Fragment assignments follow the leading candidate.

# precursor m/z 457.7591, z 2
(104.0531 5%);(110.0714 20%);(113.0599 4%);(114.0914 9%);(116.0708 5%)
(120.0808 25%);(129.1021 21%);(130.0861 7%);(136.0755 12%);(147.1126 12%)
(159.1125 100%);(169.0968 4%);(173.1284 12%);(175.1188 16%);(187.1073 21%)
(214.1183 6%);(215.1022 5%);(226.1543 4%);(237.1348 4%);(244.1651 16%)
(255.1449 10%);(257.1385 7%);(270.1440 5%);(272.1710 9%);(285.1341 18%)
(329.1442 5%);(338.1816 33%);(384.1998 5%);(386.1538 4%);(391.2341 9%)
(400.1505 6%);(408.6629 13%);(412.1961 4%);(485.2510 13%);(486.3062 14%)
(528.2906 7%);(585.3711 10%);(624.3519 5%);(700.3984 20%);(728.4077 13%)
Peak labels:
y1+: 147.1126
y3+: 391.2341
y4+: 528.2906
y6+: 728.4077
b2+: 187.1073
y1-H2O+: 129.1021
y1-NH3+: 130.0861
b2-H2O+: 169.0968
b3-H2O+: 270.1440
a2+: 159.1125
int(TVH): 338.1816
imm. M: 104.0531
imm. H: 110.0714
Top candidate: VSTVHIMK (confidence 85%)
Monoisotopic mass: 913.5055 Da
Explained intensity: 50%
Backbone bonds with an ion: 4 of 7
Observed mass: 913.504 Da
Stretches of unproven order: V1-S2, T3-V4, I6-M7
Probably co-isolated: GGVDVTLPR [z=2] - y1+ 175.1188, b3+ 214.1183, y2+ 272.1710, b4+ 329.1442, y5+ 585.3711, y6+ 700.3984

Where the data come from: The specimen is from Homo sapiens. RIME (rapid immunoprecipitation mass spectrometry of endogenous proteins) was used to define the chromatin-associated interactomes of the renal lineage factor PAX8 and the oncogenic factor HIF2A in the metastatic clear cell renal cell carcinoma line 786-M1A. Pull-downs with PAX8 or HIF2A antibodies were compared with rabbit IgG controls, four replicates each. Experimental condition: material: cells; health: clear cell renal cell carcinoma; treatment: rabbit IgG control pull-down. Cleavage enzyme: trypsin. The instrument was Q Exactive, and the fragmentation method was HCD.